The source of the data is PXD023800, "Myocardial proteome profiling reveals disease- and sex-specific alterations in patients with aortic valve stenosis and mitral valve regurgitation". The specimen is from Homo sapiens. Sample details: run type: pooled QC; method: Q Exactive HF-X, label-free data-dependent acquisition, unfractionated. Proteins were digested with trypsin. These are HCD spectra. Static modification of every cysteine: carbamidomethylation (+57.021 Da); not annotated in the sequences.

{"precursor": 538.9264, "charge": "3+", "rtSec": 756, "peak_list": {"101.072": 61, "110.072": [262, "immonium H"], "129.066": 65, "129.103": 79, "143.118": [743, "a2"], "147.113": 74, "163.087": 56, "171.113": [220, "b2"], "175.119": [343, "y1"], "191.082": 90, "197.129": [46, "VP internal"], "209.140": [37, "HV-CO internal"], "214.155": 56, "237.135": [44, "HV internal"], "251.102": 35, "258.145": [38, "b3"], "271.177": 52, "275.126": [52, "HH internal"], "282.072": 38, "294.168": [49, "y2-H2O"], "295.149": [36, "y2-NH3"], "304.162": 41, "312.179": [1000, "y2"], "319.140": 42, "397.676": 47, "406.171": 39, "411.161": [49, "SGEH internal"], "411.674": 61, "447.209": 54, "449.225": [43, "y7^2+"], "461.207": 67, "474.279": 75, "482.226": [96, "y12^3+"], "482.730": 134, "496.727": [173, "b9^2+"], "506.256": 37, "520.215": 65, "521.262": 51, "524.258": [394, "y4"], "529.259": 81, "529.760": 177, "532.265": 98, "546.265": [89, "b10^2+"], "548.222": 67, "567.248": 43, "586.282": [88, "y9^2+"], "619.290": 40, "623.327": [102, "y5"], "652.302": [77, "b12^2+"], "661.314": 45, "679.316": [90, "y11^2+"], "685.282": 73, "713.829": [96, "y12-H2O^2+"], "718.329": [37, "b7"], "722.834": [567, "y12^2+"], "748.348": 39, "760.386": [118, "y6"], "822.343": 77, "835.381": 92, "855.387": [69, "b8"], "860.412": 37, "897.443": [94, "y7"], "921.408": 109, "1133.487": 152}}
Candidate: AVSGEHHHHVPDHR, 99%
Calculated monoisotopic mass: 1613.7560 Da
Error: +0.9 ppm
From protein: Sarcoplasmic reticulum histidine-rich calcium-binding protein (HRC, P23327)
Protein's organism: Homo sapiens
Neutral mass: 1613.757 Da
Termini: one end was not made by the enzyme
Order taken from the database: A1-V2, G4-E5, P11-D12